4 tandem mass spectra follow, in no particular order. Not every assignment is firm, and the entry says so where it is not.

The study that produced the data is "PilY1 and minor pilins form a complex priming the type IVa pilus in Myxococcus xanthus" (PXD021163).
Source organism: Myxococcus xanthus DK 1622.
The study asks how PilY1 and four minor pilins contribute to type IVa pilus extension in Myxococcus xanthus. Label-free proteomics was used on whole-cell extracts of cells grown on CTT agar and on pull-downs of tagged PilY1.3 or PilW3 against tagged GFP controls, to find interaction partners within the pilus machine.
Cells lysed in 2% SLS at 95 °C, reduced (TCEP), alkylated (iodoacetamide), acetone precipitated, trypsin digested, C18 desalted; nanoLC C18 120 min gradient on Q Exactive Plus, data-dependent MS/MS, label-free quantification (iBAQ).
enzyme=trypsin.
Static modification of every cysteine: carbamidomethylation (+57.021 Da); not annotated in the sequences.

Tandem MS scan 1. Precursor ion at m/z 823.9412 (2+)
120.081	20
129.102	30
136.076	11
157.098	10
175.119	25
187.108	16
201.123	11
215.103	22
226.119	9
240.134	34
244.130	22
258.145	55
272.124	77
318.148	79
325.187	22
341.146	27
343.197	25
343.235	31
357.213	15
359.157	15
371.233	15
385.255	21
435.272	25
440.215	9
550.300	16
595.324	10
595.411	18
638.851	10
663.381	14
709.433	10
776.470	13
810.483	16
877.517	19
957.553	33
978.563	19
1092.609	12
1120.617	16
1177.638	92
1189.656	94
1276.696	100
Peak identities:
- Imm-F, 120.081
- internal GV-CO, 129.102
- internal GV, 157.098
- y1+, 175.119
- a2+, 187.108
- b2+, 215.103
- a3+, 244.130
- b3+, 272.124
- internal DGVS, 359.157
- y3+, 435.272
- b5-H2O+, 440.215
- y4+, 550.300
- y11++, 638.851
- y5+, 663.381
- y6+, 776.470
- y7+, 877.517
- y8+, 978.563
- y9+, 1092.609
- y10+, 1189.656
- y11+, 1276.696
Ranking:
1. VDGVSPNTTLLDFLR [near certain]
Precursor neutral mass: 1645.868 Da
Order taken from the database: V1-D2, F13-L14
Probable co-eluting peptide: LSGLVGYFTNPLPLR (2+, m/z 823.97): b2+ 201.123, b3+ 258.145, y3+ 385.255, y6+ 709.433, y7+ 810.483, y8+ 957.553, y9+ 1120.617, y10+ 1177.638

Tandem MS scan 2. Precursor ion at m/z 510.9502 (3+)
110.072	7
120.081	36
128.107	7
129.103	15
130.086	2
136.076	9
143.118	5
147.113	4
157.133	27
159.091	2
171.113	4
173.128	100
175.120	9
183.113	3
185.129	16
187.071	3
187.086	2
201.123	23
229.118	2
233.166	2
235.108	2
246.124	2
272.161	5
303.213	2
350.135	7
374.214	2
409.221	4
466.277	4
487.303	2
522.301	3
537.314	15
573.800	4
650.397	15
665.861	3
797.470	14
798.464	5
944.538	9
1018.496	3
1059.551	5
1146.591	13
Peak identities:
- Imm-F, 120.081
- y1-H2O+, 129.103
- y1-NH3+, 130.086
- Imm-Y, 136.076
- internal VA-CO, 143.118
- y1+, 147.113
- internal AL-CO, 157.133
- internal VA, 171.113
- a2+, 173.128
- b2-H2O+, 183.113
- internal AL, 185.129
- b2+, 201.123
- internal AY, 235.108
- b3+, 272.161
- y2+, 303.213
- internal SDF, 350.135
- y3+, 466.277
- y4+, 537.314
- y9++, 573.800
- y5+, 650.397
- y11++, 665.861
- y6+, 797.470
- y7+, 944.538
- y8+, 1059.551
- y9+, 1146.591
Ranking:
1. TVALSDFFLAYRK [toss-up]
2. TVALSDFFIAYRK [toss-up]
These differ only by I and L, which have the same mass.
Precursor neutral mass: 1529.829 Da

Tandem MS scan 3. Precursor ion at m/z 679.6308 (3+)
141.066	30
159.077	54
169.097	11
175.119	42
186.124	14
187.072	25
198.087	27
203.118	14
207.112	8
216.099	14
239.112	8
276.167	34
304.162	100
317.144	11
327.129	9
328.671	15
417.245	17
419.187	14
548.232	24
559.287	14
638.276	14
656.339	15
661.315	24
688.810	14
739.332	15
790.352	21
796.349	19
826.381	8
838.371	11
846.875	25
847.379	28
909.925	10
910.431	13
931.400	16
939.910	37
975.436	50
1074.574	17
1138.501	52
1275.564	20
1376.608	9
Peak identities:
- b2-H2O+, 141.066
- b2+, 159.077
- y1+, 175.119
- internal GE, 187.072
- b3-H2O+, 198.087
- b3+, 216.099
- internal TH, 239.112
- y2+, 304.162
- internal TNT, 317.144
- b4-H2O+, 327.129
- y3+, 419.187
- y4+, 548.232
- y5+, 661.315
- y11++, 688.810
- y12++, 739.332
- y6+, 790.352
- y13++, 796.349
- y14-NH3++, 838.371
- y14++, 846.875
- y14++ isotope, 847.379
- y16-NH3++, 931.400
- y16++, 939.910
- y8+, 975.436
- y9+, 1138.501
- y10+, 1275.564
- y11+, 1376.608
Ranking:
1. GTGETNTTHYGQELEDER [near certain]
Precursor neutral mass: 2035.871 Da
Order taken from the database: G1-T2, G11-Q12

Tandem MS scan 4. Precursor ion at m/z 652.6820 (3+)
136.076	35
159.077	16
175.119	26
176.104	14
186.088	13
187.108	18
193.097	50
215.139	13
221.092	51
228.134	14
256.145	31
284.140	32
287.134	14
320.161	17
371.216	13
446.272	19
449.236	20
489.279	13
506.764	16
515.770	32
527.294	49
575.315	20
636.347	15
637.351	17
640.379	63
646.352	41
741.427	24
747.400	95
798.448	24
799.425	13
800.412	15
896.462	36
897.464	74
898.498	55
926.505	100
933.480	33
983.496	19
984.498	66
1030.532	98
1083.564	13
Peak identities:
- internal TG, 159.077
- y1+, 175.119
- internal GQ, 186.088
- internal LT, 215.139
- internal PW-CO, 256.145
- internal PW, 284.140
- internal TGQ, 287.134
- b7++, 371.216
- y4+, 446.272
- y9-H2O++, 506.764
- y9++, 515.770
- b5+, 527.294
- y5+, 575.315
- b6+, 640.379
- y6+, 646.352
- b7+, 741.427
- y7+, 747.400
- b8+, 798.448
- b9+, 926.505
- y8+, 933.480
- y9+, 1030.532
Ranking:
1. RAEAVLTGQPWTAETVAR [near certain]
Precursor neutral mass: 1955.024 Da
Order taken from the database: R1-V5, T15-A17
Probable co-eluting peptide: GYVSPYFVTNR (2+, m/z 651.83): b2+ 221.092, b3+ 320.161, y4+ 489.279, y5+ 636.347, y7+ 896.462, y8+ 983.496